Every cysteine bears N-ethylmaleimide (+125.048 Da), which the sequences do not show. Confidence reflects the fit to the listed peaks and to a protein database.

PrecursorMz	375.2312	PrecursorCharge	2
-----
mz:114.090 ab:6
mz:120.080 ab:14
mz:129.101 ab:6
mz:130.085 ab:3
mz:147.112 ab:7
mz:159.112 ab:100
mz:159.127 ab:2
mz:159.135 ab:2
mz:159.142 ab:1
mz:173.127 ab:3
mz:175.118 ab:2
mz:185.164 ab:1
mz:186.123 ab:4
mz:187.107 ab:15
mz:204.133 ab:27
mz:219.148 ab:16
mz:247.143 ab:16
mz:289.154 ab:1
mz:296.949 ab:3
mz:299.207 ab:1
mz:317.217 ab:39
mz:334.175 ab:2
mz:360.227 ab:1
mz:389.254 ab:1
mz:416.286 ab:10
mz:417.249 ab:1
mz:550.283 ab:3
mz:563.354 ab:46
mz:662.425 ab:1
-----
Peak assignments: 147.112 -> y1 +K | 204.133 -> y2 +G | 317.217 -> y3 +L | 416.286 -> y4 +V | 563.354 -> y5 +F | 662.425 -> y6 +V | 187.107 -> b2 +SV | 334.175 -> b3 +F | 129.101 -> y1-H2O | 130.085 -> y1-NH3 | 186.123 -> y2-H2O | 299.207 -> y3-H2O | 159.112 -> a2 | 219.148 -> internal VF-CO | 247.143 -> internal VF | 360.227 -> internal FVL | 417.249 -> internal FVLG | 120.080 -> Imm-F
Proposed peptide: SVFVLGK, very strong
Modified residues: none; Molecular formula: C36H60N8O9; Calculated monoisotopic mass: 748.4483 Da; Precursor error: -0.6 ppm; Intensity explained: 93%; Bonds covered: 6 of 6; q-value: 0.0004; Precursor neutral mass: 748.448 Da

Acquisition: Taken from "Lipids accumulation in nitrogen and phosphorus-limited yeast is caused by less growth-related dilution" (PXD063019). Species in the dataset: Yarrowia lipolytica and Rhodotorula toruloides. Sample details: strain: IFO0880; material: cells; method: label-free data-dependent acquisition, Orbitrap Fusion Lumos. Peptides were produced with trypsin as the protease. Method used for fragmentation: HCD.